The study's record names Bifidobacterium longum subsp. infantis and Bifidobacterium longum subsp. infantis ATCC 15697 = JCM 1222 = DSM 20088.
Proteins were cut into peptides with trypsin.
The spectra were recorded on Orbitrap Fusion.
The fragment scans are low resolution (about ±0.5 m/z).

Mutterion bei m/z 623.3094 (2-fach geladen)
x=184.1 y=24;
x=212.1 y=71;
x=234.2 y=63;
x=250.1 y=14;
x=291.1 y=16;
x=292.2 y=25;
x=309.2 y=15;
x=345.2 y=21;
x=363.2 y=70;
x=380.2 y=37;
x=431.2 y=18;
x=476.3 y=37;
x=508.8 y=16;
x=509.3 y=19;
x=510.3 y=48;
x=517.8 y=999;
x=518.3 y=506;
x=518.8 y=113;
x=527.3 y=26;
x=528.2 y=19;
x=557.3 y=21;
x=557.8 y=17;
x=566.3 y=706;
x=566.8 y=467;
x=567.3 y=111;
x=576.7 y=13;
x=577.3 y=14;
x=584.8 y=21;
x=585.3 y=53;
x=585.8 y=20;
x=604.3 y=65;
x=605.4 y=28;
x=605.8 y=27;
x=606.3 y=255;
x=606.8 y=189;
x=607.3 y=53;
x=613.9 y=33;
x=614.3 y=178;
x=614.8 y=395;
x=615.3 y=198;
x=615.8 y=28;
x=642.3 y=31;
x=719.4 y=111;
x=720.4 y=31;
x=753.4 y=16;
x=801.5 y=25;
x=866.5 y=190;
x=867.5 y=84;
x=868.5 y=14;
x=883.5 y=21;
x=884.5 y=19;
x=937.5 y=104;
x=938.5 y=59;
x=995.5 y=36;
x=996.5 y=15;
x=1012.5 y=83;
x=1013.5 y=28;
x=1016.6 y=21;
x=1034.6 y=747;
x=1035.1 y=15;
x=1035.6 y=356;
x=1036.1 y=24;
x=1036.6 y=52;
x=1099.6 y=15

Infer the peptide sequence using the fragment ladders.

The precursor at m/z 623.3094, charge 2+, has a neutral mass of 1244.604 Da.

y series, read from the C-terminus, beginning at water plus a proton (19.018):
y2 234.2: +215.2 = tentatively K/Q + S, or N + T, order unknown
y4 476.3: +242.1 = tentatively E + L/I, or K/Q + N, order unknown
y5 604.3: +128.0 = K/Q
y6 719.4: +115.1 = D
y7 866.5: +147.1 = F
y8 937.5: +71.0 = A
y9 1034.6: +97.1 = P
Whole peptide (MH+) minus the last y ion: 211.0 = tentatively N + P, order unknown

The b series goes from the N-terminus, and its starting value is a proton (1.007):
b2 212.1: +211.1 = tentatively N + P, order unknown
b3 309.2: +97.1 = P
b4 380.2: +71.0 = A
b5 527.3: +147.1 = F
b6 642.3: +115.0 = D
b8 883.5: +241.2 = tentatively K/Q + L/I, order unknown
b9 1012.5: +129.0 = E
b10 1099.6: +87.1 = S
Taking water and the last b ion from MH+ leaves 128.0 = K/Q

b 883.5 plus y 476.3 differs from the neutral mass plus two protons by 113.2 = L/I

Combined: <gap 211.1>PAFD(K/Q)LES(K/Q). These steps give only the mass of each gap. Mass does not tell L from I, so L stands for either.

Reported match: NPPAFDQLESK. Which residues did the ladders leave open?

211.1 = NP (calculated 211.096)
The whole peptide comes to 1244.604 Da, against 1244.604 measured.

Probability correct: 99%
Peak annotations: 234.2 is y2, 476.3 is y4, 604.3 is y5, 719.4 is y6, 866.5 is y7, 937.5 is y8, 1034.6 is y9, 517.8 is y9 2+, 566.3 is y10 2+, 212.1 is b2, 309.2 is b3, 380.2 is b4, 527.3 is b5, 642.3 is b6, 883.5 is b8, 1012.5 is b9, 1099.6 is b10, 345.2 is y3-H2O, 1016.6 is y9-H2O, 292.2 is b3-NH3, 509.3 is b5-H2O, 510.3 is b5-NH3, 995.5 is b9-NH3, 184.1 is a2, 605.4 is y5 isotope, 720.4 is y6 isotope, 867.5 is y7 isotope, 938.5 is y8 isotope, 996.5 is b9-NH3 isotope, 1013.5 is b9 isotope